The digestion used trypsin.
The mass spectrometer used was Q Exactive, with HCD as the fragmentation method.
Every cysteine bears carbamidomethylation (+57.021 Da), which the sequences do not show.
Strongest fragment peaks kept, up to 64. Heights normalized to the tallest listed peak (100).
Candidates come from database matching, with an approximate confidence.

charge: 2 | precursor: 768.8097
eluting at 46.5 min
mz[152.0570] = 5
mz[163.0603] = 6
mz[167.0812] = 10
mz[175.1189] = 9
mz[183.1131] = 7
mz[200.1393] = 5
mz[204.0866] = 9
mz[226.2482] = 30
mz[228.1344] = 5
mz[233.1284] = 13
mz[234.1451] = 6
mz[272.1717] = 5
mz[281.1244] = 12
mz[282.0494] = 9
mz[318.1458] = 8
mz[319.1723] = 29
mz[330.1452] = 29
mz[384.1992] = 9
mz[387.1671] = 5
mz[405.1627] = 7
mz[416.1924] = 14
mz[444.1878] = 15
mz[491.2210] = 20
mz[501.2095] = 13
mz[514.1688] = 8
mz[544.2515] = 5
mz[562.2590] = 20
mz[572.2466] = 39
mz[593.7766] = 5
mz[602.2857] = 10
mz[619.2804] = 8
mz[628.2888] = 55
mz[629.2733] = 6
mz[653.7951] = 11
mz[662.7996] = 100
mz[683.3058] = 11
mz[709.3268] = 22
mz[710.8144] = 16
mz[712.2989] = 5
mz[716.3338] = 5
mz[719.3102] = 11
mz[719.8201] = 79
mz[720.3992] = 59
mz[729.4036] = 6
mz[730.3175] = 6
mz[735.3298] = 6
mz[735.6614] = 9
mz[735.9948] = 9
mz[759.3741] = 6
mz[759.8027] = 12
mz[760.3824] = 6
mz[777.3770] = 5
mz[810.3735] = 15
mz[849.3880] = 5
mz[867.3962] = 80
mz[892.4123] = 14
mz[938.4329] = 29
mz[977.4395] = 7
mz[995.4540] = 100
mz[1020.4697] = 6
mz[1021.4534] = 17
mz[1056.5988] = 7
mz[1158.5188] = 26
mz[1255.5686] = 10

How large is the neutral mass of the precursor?
Applying (m/z − 1.00728) × 2 yields 1535.605 Da.

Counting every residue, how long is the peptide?
Residues: 16.

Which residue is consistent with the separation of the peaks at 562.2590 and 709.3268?
The distance between the peaks is 147.0678, which fits the residue mass of phenylalanine (F), 147.0684.

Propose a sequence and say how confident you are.
GGS[Phospho]PYGAGTFAGDGSR
Confidence: very high, 99%
Lower-ranked matches: none

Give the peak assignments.
175.1189 → y1
281.1244 → b4-H3PO4
282.0494 → b3
318.1458 → internal PYG
319.1723 → y3
416.1924 → y4-H2O
444.1878 → b5-H3PO4
491.2210 → y5
501.2095 → b6-H3PO4
544.2515 → y6-H2O
562.2590 → y6
572.2466 → b7-H3PO4
619.2804 → y13-H2O²⁺
628.2888 → y13²⁺
629.2733 → b8-H3PO4
662.7996 → y14-H3PO4²⁺
709.3268 → y7
719.8201 → prec-H3PO4²⁺
730.3175 → b9-H3PO4
759.8027 → prec-H2O²⁺
810.3735 → y8
849.3880 → y9-H2O
867.3962 → y9
938.4329 → y10
977.4395 → y11-H2O
995.4540 → y11
1158.5188 → y12
1255.5686 → y13

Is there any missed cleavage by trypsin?
The peptide contains none.

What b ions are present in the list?
b3.

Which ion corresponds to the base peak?
What appears at m/z 662.7996 is y14-H3PO4²⁺, namely the last 14 residues (SPYGAGTFAGDGSR), charge 2+ after loss of phosphoric acid.